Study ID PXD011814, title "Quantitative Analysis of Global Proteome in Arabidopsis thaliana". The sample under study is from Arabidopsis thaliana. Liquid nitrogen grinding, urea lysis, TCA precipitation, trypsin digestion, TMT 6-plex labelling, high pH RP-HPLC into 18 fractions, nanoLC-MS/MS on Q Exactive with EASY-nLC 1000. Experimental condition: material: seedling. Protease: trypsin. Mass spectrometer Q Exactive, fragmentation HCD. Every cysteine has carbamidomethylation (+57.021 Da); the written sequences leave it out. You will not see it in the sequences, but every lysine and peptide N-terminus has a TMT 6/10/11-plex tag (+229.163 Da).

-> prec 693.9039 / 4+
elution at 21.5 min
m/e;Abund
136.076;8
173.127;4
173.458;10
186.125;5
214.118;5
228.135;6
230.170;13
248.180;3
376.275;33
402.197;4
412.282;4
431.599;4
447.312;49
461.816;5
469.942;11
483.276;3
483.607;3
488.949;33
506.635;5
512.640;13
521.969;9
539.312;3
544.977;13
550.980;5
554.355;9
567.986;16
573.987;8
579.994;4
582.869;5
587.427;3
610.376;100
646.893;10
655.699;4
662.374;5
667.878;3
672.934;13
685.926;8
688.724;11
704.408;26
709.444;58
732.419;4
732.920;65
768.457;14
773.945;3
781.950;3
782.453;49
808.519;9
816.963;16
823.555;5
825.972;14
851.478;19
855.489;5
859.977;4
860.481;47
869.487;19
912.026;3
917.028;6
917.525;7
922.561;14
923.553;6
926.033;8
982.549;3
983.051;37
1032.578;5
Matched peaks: [(136.076, "Y immonium"), (186.125, "int(NV-CO)"), (214.118, "int(NV)"), (228.135, "int(IN)"), (230.170, "whole tag"), (376.275, "y1"), (402.197, "int(SSIN)"), (412.282, "b3(2+)"), (431.599, "b8(3+)"), (447.312, "y2"), (461.816, "b4(2+)"), (469.942, "b9(3+)"), (488.949, "b10(3+)"), (521.969, "b11(3+)"), (550.980, "b12(3+)"), (554.355, "b6(2+)"), (579.994, "b13(3+)"), (582.869, "b7(2+)"), (587.427, "b1"), (610.376, "y3"), (646.893, "b8(2+)"), (655.699, "b15(3+)"), (688.724, "b16(3+)"), (704.408, "b9(2+)"), (709.444, "y4"), (732.920, "b10(2+)"), (773.945, "b11-NH3(2+)"), (782.453, "b11(2+)"), (808.519, "y5"), (816.963, "b12-H2O(2+)"), (823.555, "b3"), (825.972, "b12(2+)"), (860.481, "b13-H2O(2+)"), (869.487, "b13(2+)"), (917.028, "b14-H2O(2+)"), (917.525, "b14-H2O(2+) 13C"), (922.561, "y6"), (926.033, "b14(2+)"), (983.051, "b15(2+)"), (1032.578, "b16(2+)")]
Peptide: KVHVGQGQDGVSSINVVYAK (confidence 0.99)
Modifications: only the fixed ones
Formula: C115[13C]12H209N30[15N]3O35
Precursor error: -1.4 ppm
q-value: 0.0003
Source protein: Jacalin-related lectin 33 (JAL33, O04311)
Position in protein: 26-45
Organism: Arabidopsis thaliana
Precursor neutral mass: 2771.586 Da